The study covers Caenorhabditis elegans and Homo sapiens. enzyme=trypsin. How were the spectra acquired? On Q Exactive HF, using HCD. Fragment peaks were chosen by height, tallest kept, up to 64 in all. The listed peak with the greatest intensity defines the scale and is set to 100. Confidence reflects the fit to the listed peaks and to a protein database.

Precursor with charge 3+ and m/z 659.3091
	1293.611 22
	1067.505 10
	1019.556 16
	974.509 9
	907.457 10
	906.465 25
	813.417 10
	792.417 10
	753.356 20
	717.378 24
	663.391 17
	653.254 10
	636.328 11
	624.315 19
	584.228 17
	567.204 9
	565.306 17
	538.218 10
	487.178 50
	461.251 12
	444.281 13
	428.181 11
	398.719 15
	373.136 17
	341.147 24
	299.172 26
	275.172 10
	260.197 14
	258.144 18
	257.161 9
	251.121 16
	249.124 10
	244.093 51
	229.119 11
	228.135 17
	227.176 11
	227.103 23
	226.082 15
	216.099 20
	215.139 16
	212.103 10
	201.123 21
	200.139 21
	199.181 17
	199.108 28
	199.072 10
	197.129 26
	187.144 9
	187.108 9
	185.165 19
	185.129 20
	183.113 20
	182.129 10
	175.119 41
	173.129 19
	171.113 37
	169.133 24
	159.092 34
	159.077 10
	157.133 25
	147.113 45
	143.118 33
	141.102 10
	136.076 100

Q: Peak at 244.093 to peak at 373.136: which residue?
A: The separation is 129.043, consistent with glutamate (E) at residue mass 129.043.

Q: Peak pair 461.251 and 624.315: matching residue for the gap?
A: The spacing comes out at 163.064. That corresponds to tyrosine (Y), residue mass 163.063.

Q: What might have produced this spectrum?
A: NEENPVPENSLEYWQK (99%)

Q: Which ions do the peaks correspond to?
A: 147.113: y1, 275.172: y2, 461.251: y3, 624.315: y4, 753.356: y5, 1293.611: y10, 244.093: b2, 373.136: b3, 487.178: b4, 584.228: b5, 257.161: y2-H2O, 258.144: y2-NH3, 226.082: b2-H2O, 567.204: b5-NH3, 216.099: a2, 341.147: int. ENP, 428.181: int. PENS, 136.076: Y immonium, 159.092: W immonium